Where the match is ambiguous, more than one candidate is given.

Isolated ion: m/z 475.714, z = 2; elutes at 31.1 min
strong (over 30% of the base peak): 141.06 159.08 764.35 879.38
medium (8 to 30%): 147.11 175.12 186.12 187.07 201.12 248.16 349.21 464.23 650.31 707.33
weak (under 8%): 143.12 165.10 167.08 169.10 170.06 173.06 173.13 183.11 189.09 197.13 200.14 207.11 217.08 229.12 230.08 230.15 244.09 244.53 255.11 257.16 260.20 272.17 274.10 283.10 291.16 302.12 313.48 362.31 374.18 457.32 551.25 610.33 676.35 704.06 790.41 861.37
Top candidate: ADGGWDTTK
Conf.: secure, 99%
Calculated mass: 949.4141 Da; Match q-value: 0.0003; Protein: Protein transport protein SEC13 homolog A (SEC13A, Q9SRI1); Location: 136-144; Protein's organism: Arabidopsis thaliana; Residues whose order the peaks leave open: none
Annotation:
* 147.11 = y1+
* 248.16 = y2+
* 349.21 = y3+
* 464.23 = y4+
* 650.31 = y5+
* 707.33 = y6+
* 764.35 = y7+
* 879.38 = y8+
* 187.07 = b2+
* 244.09 = b3+
* 230.15 = y2-H2O+
* 861.37 = y8-H2O+
* 283.10 = b4-H2O+
* 173.06 = DG internal
* 189.09 = DT-CO internal
* 217.08 = DT internal
* 230.08 = DGG internal
* 302.12 = WD internal

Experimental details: Species of origin: Arabidopsis thaliana. Digestion protease: trypsin.